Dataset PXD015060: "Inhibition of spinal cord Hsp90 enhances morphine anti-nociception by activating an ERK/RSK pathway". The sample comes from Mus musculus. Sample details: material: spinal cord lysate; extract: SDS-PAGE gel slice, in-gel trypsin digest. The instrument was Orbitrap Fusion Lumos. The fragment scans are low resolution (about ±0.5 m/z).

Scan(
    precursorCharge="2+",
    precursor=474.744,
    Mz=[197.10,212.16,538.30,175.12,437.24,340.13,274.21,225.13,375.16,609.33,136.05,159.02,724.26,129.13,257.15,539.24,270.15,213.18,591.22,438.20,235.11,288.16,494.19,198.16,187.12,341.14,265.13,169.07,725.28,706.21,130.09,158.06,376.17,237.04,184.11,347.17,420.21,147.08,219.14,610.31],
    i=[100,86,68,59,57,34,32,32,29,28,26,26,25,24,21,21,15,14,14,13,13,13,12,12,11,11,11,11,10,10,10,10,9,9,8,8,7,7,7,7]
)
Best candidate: (-17.03)-QIDATYVR [0.99]
Chemical formula: C42H65N11O14
Matched intensity: 61%
Cleavages seen: 6 of 7
Protein's organism: Mus musculus
Neutral mass: 947.473 Da
Ions assigned: 136.05 (Y immonium), 158.06 (y1-NH3), 175.12 (y1), 197.10 (a2), 225.13 (b2), 257.15 (y2-NH3), 274.21 (y2), 340.13 (b3), 420.21 (y3-NH3), 437.24 (y3), 438.20 (y3 13C), 494.19 (b5-H2O), 538.30 (y4), 539.24 (y4 13C), 609.33 (y5), 610.31 (y5 13C), 724.26 (y6), 725.28 (y6 13C)